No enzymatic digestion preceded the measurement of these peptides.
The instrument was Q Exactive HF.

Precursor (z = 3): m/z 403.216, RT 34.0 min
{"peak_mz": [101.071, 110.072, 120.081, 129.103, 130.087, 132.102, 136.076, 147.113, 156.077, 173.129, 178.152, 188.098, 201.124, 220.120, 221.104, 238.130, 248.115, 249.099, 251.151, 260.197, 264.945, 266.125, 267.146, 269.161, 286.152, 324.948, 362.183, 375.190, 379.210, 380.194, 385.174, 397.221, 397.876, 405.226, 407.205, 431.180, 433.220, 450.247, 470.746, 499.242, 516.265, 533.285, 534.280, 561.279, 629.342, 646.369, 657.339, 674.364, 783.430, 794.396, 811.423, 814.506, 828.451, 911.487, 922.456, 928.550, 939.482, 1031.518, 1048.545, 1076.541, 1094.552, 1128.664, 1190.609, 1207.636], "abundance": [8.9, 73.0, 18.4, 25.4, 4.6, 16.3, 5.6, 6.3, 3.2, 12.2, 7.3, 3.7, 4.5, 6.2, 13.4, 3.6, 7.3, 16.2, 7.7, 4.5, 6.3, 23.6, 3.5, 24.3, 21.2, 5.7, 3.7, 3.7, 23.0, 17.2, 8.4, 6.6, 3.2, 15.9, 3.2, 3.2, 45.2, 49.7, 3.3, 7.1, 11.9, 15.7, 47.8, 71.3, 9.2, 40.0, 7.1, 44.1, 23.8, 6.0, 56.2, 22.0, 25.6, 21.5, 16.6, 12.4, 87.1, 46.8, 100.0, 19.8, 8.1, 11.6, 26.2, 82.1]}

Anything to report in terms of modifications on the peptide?
No modification to report.

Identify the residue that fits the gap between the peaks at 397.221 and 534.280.
Gap of 137.059 observed, consistent with residue mass 137.059 for histidine (H).

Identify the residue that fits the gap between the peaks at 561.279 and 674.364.
The gap is 113.085, which matches leucine or isoleucine (L/I), residue mass 113.084.

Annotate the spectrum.
101.071 imm(Q); 110.072 imm(H); 120.081 imm(F); 132.102 y1; 238.130 int(HQ-CO); 251.151 y2-H2O; 266.125 int(HQ); 269.161 y2; 286.152 b2; 379.210 y3-H2O; 380.194 y3-NH3; 397.221 y3; 405.226 a3; 433.220 b3; 516.265 y4-H2O; 533.285 a4; 534.280 y4; 561.279 b4; 646.369 a5; 657.339 b5-NH3; 674.364 b5; 783.430 a6; 794.396 b6-NH3; 811.423 b6; 911.487 a7; 922.456 b7-NH3; 939.482 b7; 1048.545 a8; 1076.541 b8; 1207.636 precursor

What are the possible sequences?
1) REFQLHQHL (prob. 0.99)

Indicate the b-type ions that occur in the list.
b2, b3, b4, b5, b6, b7 and b8.

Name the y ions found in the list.
y1, y2, y3 and y4.